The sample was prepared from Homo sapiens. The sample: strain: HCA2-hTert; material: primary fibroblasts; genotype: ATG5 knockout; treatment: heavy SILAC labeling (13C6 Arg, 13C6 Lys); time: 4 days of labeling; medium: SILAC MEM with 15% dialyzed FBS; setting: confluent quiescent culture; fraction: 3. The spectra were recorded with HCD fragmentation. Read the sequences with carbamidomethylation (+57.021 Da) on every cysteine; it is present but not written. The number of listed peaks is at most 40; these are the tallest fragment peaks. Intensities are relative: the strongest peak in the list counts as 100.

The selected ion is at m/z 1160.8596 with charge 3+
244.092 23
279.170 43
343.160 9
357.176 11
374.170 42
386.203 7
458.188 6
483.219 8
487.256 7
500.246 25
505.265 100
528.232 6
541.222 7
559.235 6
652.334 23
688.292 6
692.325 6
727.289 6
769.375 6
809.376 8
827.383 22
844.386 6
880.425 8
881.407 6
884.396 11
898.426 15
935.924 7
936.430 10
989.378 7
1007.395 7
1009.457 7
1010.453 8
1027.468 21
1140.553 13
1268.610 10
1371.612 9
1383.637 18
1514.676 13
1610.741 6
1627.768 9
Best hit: SLGQNPTEAELQDMINEVDADGN[Deamidated]GTIDFPEFL [medium] or SLGQNPTEAELQDMIN[Deamidated]EVDADGNGTIDFPEFL [very low]
The site of the modification is ambiguous.
Fragment assignments for the leading candidate:
244.092 23 internal-QD
279.170 43 y2
343.160 9 internal-NEV
357.176 11 internal-LQD
374.170 42 internal-FPE
386.203 7 b4
458.188 6 internal-NEVD
483.219 8 b5-NH3
487.256 7 y4-H2O
500.246 25 b5
505.265 100 y4
528.232 6 internal-PTEAE
541.222 7 unassigned
559.235 6 unassigned
652.334 23 y5
688.292 6 unassigned
692.325 6 unassigned
727.289 6 unassigned
769.375 6 unassigned
809.376 8 b8-H2O
827.383 22 b8
844.386 6 unassigned
880.425 8 unassigned
881.407 6 b9-NH3
884.396 11 unassigned
898.426 15 b9
935.924 7 unassigned
936.430 10 unassigned
989.378 7 unassigned
1007.395 7 unassigned
1009.457 7 b10-H2O
1010.453 8 b10-H2O isotope
1027.468 21 b10
1140.553 13 b11
1268.610 10 b12
1371.612 9 unassigned
1383.637 18 b13
1514.676 13 b14
1610.741 6 unassigned
1627.768 9 b15